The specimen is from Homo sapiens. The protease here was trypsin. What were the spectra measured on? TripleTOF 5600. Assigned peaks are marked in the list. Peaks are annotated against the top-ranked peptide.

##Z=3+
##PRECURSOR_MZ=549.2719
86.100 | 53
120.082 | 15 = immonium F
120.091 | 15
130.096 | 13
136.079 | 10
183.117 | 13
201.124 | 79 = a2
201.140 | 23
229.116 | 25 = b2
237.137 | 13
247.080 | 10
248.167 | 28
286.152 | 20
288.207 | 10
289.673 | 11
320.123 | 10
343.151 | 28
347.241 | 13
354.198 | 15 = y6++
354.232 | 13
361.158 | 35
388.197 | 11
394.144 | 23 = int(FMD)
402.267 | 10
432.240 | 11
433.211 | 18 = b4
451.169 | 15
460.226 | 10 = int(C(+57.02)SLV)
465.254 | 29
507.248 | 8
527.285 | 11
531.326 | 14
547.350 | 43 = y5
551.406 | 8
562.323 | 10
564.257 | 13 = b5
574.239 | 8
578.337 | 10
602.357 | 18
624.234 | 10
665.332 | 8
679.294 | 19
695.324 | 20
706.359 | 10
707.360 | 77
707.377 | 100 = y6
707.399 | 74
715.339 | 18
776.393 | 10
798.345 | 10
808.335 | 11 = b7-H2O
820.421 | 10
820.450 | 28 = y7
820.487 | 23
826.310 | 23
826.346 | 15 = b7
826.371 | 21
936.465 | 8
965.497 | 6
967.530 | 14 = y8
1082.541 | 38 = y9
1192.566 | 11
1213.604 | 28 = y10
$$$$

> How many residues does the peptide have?
Residues: 14.

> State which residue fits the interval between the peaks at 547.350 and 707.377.
gap=160.027; residue=cysteine (C) with carbamidomethylation; residue mass=160.031

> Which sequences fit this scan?
DLGFMDFIC(+57.02)SLVTK
Reliability: 99%

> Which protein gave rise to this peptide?
HEAT repeat-containing protein 1 (HEATR1, Q9H583), residues 185 to 198.